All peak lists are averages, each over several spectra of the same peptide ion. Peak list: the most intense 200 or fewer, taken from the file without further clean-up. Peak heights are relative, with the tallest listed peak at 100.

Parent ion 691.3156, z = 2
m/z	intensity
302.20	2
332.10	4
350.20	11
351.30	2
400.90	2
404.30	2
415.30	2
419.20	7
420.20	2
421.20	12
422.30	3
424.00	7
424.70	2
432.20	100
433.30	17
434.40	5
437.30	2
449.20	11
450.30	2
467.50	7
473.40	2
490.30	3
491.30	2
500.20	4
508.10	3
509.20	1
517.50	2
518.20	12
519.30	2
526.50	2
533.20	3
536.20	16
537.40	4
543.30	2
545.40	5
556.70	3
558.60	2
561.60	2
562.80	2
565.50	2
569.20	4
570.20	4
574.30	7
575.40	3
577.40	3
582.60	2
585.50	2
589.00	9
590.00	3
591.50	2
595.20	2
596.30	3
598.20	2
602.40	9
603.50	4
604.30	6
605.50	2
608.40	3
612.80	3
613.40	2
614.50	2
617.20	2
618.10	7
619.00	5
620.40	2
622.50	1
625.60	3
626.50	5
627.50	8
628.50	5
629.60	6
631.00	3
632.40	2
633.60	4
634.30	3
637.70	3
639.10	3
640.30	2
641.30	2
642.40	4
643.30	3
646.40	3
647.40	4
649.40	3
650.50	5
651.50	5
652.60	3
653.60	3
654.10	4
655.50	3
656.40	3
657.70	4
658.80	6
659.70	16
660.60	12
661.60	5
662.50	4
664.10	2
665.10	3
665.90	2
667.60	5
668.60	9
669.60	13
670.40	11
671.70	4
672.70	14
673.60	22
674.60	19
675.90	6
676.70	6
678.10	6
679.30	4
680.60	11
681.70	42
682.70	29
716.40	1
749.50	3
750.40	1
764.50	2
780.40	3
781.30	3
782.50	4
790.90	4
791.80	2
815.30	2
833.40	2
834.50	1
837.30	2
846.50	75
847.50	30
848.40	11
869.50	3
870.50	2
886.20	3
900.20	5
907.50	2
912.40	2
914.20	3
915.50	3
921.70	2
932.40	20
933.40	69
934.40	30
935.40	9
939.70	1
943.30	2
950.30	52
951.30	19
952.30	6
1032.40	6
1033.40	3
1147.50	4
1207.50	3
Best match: FSDVSPM[+15.9949]GLPC[+57.0215]R (99%)
Mods: oxidation on M7 and carbamidomethylation on C11
Molecular formula: C58H92N16O19S2
Calculated monoisotopic mass: 1380.6166 Da
Intensity explained: 46%
Bonds covered: 8 of 11
From protein: Cytochrome P450 2B3 (Cyp2b3, P13107)
Position in protein: 359-370
Organism: Rattus norvegicus
Order not fixed by the main ion series: F1-S2, P6-M7, P10-C11
What each peak is:
b3-H2O 332.10
b3 350.20
b3 M+1 351.30
a4 421.20
y3 432.20
y3 M+1 433.30
b4 449.20
b4 M+1 450.30
b5-H2O 518.20
b5-H2O M+1 519.30
b5 536.20
y5 602.40
y5 M+1 603.50
b7 780.40
b8 837.30
y7 846.50
y7 M+1 847.50
b9-H2O 932.40
y8 933.40
y8 M+1 934.40
b9 950.30
b9 M+1 951.30
y10 1147.50
b11 1207.50

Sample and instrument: The biological material was derived from Rattus norvegicus. The data were collected using CID fragmentation. The fragment scans are low resolution (about ±0.5 m/z).